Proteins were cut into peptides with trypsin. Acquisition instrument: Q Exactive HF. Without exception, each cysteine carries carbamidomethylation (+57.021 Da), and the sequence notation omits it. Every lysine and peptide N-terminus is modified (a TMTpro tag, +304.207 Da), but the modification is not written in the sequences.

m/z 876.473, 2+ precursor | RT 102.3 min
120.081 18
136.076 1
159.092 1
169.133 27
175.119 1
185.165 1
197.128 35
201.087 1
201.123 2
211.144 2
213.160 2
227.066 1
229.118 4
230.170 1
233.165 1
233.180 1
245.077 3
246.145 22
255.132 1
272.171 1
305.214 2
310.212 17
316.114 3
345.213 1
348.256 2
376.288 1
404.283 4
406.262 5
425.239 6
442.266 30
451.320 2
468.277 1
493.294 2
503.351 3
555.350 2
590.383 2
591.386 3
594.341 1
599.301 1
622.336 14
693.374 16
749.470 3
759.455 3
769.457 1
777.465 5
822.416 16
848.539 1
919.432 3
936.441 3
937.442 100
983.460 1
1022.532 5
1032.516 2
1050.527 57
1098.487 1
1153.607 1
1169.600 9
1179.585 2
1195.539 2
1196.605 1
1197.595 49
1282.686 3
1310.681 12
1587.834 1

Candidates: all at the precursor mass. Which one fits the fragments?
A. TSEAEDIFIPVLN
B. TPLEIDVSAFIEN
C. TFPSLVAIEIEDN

Which one? A, TSEAEDIFIPVLN. Series b and y, matched ions: 13 for A, 1 for B and 1 for C.

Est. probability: 99%
Annotated peaks: 937.442 is b6; 1050.527 is b7; 1197.595 is b8; 197.128 is internal-PV; 442.266 is y4; 169.133 is internal-PV-CO; 246.145 is y2; 120.081 is imm F; 310.212 is internal-IPV; 693.374 is b4; 822.416 is b5; 622.336 is b3; 1310.681 is b9; 1169.600 is a8; 425.239 is y4-NH3; 1022.532 is a7; 406.262 is b1; 229.118 is y2-NH3; 316.114 is internal-AED; 245.077 is internal-ED; 1282.686 is a9; 919.432 is b6-H2O; 493.294 is b2; 305.214 is whole tag; 1179.585 is b8-H2O; 211.144 is internal-IP; 1032.516 is b7-H2O; 555.350 is y5; 213.160 is internal-VL; 227.066 is internal-ED-H2O; 201.087 is internal-EA; 185.165 is internal-VL-CO; 594.341 is a3; 345.213 is y3